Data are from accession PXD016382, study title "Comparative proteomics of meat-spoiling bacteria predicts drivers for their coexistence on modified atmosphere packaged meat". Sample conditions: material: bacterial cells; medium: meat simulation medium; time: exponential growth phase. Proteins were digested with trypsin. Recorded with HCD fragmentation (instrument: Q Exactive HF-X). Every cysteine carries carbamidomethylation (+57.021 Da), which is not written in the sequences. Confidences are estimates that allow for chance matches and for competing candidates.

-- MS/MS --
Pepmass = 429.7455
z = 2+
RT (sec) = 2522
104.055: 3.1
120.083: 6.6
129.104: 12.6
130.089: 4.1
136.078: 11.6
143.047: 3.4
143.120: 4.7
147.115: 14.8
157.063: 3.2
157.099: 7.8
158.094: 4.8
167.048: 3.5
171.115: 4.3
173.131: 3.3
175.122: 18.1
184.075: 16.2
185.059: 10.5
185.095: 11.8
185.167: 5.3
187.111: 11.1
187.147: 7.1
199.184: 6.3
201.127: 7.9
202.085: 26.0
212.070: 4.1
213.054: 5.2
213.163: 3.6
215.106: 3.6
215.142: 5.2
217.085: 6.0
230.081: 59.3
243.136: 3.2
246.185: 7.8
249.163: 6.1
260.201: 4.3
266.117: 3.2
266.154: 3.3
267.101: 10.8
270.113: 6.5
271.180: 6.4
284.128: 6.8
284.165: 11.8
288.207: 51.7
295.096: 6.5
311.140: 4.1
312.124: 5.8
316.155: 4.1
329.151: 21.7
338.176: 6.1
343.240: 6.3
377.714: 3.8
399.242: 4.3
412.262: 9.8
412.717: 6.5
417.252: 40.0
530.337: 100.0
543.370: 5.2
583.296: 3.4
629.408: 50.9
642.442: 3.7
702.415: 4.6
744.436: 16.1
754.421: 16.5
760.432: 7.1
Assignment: NDVLEIR
How sure: firm, 99%
Modifications: none
Chemical formula: C36H63N11O13
Monoisotopic mass: 857.4607 Da
Precursor mass error: +18.3 ppm
Bonds covered: 6 of 6
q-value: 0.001
Protein match: Pyruvate kinase (pyk, A0A1D2LXA8)
Protein's organism: Brochothrix thermosphacta
Order not fixed by the main ion series: none
Peak identities: y1-NH3 = 158.094; y1 = 175.122; int. VL-CO = 185.167; int. DV-CO = 187.111; a2 = 202.085; b2-H2O = 212.070; b2-NH3 = 213.054; int. VL = 213.163; int. DV = 215.106; int. LE-CO = 215.142; b2 = 230.081; int. LE = 243.136; y2-NH3 = 271.180; y2 = 288.207; b3-H2O = 311.140; b3-NH3 = 312.124; b3 = 329.151; y3-H2O = 399.242; y3 = 417.252; y4 = 530.337; y5 = 629.408; y6 = 744.436